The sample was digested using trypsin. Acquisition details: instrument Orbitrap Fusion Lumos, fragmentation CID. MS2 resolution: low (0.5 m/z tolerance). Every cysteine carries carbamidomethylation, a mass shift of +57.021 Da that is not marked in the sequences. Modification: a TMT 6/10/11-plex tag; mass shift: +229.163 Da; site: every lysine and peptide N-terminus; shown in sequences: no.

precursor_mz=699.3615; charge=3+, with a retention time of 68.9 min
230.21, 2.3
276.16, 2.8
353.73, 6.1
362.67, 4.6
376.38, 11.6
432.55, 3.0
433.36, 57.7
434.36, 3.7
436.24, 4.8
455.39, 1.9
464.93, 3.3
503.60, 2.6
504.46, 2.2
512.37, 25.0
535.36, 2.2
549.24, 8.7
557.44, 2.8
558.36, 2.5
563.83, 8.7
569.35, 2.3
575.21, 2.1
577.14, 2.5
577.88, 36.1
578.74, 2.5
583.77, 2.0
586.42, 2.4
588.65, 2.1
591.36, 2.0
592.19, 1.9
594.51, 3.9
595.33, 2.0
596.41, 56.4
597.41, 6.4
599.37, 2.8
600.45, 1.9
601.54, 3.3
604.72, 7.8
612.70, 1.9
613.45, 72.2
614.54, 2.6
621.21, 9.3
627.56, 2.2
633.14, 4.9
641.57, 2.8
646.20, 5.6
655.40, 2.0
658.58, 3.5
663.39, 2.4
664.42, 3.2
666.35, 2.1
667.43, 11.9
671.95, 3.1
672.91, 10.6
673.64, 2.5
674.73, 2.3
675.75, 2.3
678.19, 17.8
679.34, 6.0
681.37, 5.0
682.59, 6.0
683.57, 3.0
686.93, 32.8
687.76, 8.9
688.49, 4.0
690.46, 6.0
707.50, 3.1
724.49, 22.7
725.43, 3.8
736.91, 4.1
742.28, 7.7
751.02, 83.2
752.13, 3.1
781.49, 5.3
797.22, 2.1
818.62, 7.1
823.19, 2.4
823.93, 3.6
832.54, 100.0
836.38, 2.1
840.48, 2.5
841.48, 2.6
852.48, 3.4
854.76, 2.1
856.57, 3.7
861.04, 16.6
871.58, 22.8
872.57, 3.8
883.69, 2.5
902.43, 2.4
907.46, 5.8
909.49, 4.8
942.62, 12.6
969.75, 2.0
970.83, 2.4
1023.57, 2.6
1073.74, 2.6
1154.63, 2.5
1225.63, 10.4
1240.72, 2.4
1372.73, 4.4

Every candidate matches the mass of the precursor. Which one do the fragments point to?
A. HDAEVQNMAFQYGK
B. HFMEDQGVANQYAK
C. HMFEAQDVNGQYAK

It's A: HDAEVQNMAFQYGK. b and y ions that find a matching peak: 27 for A, 5 for B and 7 for C.

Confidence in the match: 99%
Peak identities:
376.38	y_1
433.36	y_2
434.36	y_2 isotope
512.37	b_7^2+
535.36	b_3-H2O
577.88	b_8^2+
594.51	y_8^2+
596.41	y_3
597.41	y_3 isotope
613.45	b_9^2+
658.58	y_9^2+
664.42	b_4-H2O
678.19	b_10-H2O^2+ or b_10-NH3^2+
686.93	b_10^2+
707.50	y_4-NH3
724.49	y_4
725.43	y_4 isotope
751.02	b_11^2+
781.49	b_5
832.54	b_12^2+
861.04	b_13^2+
871.58	y_5
872.57	y_5 isotope
909.49	b_6
942.62	y_6
1023.57	b_7
1073.74	y_7
1154.63	b_8
1225.63	b_9
1372.73	b_10